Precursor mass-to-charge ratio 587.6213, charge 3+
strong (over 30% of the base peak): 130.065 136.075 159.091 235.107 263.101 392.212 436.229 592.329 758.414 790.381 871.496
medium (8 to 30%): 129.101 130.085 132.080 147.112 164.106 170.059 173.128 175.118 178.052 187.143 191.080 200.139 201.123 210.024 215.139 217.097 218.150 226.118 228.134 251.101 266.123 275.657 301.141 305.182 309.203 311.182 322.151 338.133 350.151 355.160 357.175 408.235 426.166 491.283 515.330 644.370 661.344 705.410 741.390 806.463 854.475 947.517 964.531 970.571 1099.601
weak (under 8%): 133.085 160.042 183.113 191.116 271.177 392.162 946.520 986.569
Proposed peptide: FDYWGQGTTITVSSAK
Confidence in the match: low
Not ruled out: FDYWGQGTTLTVSSAK (low)
Neutral mass: 1759.842 Da
Fragment annotation under the best match:
129.101 y1-H2O
130.085 y1-NH3
136.075 immonium Y
147.112 y1
159.091 immonium W
200.139 y2-H2O
201.123 y2-NH3
218.150 y2
235.107 a2
263.101 b2
305.182 y3
392.212 y4
426.166 b3
491.283 y5
592.329 y6
705.410 y7
806.463 y8
946.520 y10-H2O
964.531 y10

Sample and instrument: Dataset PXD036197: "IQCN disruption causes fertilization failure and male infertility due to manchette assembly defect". This sample is of Mus musculus origin. Sample details: strain: C57BL/6J; material: testis; time: 8 weeks of age; extract: calmodulin immunoprecipitation eluate. The protease used was trypsin. MS instrument: Q Exactive HF. Peaks come from MaxQuant's processed lists, in which most multiply charged fragments are given as 1+.